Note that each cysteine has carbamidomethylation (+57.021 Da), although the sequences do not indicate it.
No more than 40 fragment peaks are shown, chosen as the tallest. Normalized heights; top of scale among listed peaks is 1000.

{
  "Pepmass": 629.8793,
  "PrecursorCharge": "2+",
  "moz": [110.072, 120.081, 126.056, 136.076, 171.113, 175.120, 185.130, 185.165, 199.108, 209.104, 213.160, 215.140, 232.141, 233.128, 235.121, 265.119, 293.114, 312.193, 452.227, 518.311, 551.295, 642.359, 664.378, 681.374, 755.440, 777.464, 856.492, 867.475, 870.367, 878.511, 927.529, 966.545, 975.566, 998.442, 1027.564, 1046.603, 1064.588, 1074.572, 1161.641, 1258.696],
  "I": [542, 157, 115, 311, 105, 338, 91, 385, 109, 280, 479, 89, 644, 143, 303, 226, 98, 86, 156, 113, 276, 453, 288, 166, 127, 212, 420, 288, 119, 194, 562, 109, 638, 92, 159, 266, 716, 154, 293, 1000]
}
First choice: VLAPTLLVYGGR
P(correct): 99%
Formula: C59H99N15O15
Matched intensity: 38%
Protein match: Dihydrolipoyllysine-residue acetyltransferase component of acetoin cleaving system (acoC, A0ABY3YYY2)
Protein positions: 224-235
Ions assigned: {"y1": 175.120, "y2": 232.141, "y4": 452.227, "y5": 551.295, "y6": 664.378, "y7": 777.464, "y8": 878.511, "y9": 975.566, "y10": 1046.603, "b2": 213.160, "a2": 185.165, "internal PTL": 312.193, "immonium Y": 136.076}

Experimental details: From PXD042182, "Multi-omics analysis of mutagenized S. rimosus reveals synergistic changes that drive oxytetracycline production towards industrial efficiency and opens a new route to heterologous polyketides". The sample material stems from Streptomyces rimosus subsp. rimosus. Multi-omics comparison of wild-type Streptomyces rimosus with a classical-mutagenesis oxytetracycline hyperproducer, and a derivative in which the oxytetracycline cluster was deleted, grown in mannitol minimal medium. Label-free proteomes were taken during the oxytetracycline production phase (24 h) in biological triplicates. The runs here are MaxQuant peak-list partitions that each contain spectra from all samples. Recorded for this sample: material: cells. The peptides result from digestion with trypsin. The instrument was Q Exactive HF. Peaks come from MaxQuant's processed lists, in which most multiply charged fragments are given as 1+.